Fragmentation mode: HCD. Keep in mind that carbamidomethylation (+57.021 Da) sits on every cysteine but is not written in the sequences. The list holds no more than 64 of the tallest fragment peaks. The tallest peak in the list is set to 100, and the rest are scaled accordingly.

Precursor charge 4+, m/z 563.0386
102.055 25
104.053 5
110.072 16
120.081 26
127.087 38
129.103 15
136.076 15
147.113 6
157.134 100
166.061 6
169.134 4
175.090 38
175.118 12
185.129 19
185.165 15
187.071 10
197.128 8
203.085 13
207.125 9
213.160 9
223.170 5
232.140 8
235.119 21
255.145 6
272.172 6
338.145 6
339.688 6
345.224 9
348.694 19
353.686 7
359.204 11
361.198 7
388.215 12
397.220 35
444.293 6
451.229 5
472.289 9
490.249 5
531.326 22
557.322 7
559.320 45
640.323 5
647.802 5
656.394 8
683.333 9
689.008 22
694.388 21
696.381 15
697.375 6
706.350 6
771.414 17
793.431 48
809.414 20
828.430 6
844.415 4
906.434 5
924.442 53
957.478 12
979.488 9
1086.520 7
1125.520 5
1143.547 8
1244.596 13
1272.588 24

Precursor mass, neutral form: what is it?
In daltons, 2248.125, from (m/z − 1.00728) × 4.

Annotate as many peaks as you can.
102.06  Imm-E
110.07  Imm-H
120.08  Imm-F
157.13  a(2)
169.13  internal PV-CO
175.12  y(1)
185.13  b(2)
187.07  internal GE
197.13  internal PV
207.13  internal PH-CO
235.12  internal PH
255.15  y(2)-NH3
272.17  y(2)
339.69  y(6)-H2O++
348.69  y(6)++
359.20  y(3)
361.20  internal FGR
388.22  y(7)-H2O++
397.22  y(7)++
472.29  y(4)
490.25  y(9)++
559.32  y(5)
647.80  y(12)++
689.01  y(19)+++
696.38  y(6)
793.43  y(7)
979.49  y(9)

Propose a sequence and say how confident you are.
- AIFGRPVVDGEEGEPHSISPR	99%
Further peaks fit a co-eluting peptide: AMDDYSVIGR (2+, m/z 563.76): b(2) 203.09, y(2) 232.14, y(3) 345.22, y(4) 444.29, y(5) 531.33, y(6) 694.39, y(7) 809.41, y(8) 924.44